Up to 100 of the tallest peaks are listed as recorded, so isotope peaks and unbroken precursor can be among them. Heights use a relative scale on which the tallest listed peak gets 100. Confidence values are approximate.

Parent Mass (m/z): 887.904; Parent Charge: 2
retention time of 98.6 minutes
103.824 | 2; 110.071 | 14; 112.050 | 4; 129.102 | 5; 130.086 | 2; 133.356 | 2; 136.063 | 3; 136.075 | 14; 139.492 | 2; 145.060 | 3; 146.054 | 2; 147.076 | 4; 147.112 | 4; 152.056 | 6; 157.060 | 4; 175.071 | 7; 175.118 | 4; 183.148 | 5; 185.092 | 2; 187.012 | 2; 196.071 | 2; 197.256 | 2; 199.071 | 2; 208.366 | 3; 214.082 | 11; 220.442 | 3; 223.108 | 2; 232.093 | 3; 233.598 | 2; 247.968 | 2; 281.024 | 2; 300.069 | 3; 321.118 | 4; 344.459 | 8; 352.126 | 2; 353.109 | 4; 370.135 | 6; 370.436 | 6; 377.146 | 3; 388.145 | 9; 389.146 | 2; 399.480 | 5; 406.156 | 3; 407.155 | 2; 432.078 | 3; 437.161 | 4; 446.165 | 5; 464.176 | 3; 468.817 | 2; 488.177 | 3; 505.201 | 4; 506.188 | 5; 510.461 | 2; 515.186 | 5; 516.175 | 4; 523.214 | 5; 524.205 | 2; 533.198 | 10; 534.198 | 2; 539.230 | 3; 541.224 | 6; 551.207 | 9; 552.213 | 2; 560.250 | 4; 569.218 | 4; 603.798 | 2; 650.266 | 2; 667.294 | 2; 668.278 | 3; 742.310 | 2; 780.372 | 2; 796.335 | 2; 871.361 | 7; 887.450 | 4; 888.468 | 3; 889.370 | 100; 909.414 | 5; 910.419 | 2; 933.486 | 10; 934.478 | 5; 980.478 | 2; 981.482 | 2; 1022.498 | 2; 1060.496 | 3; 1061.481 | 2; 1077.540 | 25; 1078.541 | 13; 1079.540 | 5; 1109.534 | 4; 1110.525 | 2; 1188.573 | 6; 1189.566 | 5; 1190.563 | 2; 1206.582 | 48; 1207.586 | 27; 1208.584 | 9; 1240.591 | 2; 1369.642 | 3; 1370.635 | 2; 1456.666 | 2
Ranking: {"SSGSSYPSLLQC[Glutathione]LK": "85%"}
Bonds covered: 11 of 13; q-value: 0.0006; Protein: Trypsin (P00761); Residues: 134-147; Precursor neutral mass: 1773.793 Da; Stretches of unproven order: C12-L13
Assignments:
| m/z | ion |
|---|---|
| 129.10 | y1-H2O |
| 130.09 | y1-NH3 |
| 136.08 | Imm-Y |
| 147.08 | a2 |
| 147.11 | y1 |
| 157.06 | b2-H2O |
| 175.07 | b2 |
| 214.08 | b3-H2O |
| 232.09 | b3 |
| 388.15 | b5-H2O |
| 389.15 | b5-H2O 13C |
| 406.16 | b5 |
| 541.22 | a6 |
| 551.21 | b6-H2O |
| 552.21 | b6-H2O 13C |
| 569.22 | b6 |
| 603.80 | y8++ |
| 650.27 | y3-H2O |
| 668.28 | y3 |
| 796.34 | y4 |
| 909.41 | y5 |
| 910.42 | y5 13C |
| 1022.50 | y6 |
| 1109.53 | y7 |
| 1188.57 | y8-H2O |
| 1189.57 | y8-H2O 13C |
| 1190.56 | y8-H2O 13C2 |
| 1206.58 | y8 |
| 1207.59 | y8 13C |
| 1208.58 | y8 13C2 |
| 1369.64 | y9 |
| 1370.64 | y9 13C |
| 1456.67 | y10 |

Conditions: Recorded for this sample: material: cell-free expression reaction (PURE system); time: 16 h at 37 °C; extract: tryptic digest. The proteins had been digested by trypsin. The instrument used was Q Exactive.